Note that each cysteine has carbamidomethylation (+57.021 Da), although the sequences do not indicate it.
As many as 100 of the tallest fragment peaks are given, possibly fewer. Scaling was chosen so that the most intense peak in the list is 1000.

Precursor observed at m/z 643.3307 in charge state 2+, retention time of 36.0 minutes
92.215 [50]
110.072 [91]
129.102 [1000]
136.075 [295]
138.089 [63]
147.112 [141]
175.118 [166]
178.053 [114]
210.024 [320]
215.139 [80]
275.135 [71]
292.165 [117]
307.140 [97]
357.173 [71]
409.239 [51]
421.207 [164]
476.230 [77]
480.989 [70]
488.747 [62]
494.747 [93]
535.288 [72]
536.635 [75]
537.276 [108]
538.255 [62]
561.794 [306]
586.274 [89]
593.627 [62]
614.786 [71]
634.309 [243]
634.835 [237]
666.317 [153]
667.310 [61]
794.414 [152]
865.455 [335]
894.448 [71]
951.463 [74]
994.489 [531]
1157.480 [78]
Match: YKEAKESFQR (99%)
Chemical formula: C57H88N16O18
Monoisotopic mass: 1284.6463 Da
Precursor mass error: +0.5 ppm
Bond coverage: 7 of 9
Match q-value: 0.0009
Neutral mass: 1284.647 Da
Assigned peaks: 994.489: y8 | 865.455: y7 | 561.794: y9²⁺ | 136.075: immonium Y | 175.118: y1 | 421.207: b3 | 666.317: y5 | 794.414: y6 | 292.165: b2 | 537.276: y4 | 275.135: b2-NH3 | 488.747: y8-H2O²⁺

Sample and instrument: The study's record names Homo sapiens and Mus musculus. Enzyme used for proteolysis: trypsin. Instrument = Q Exactive.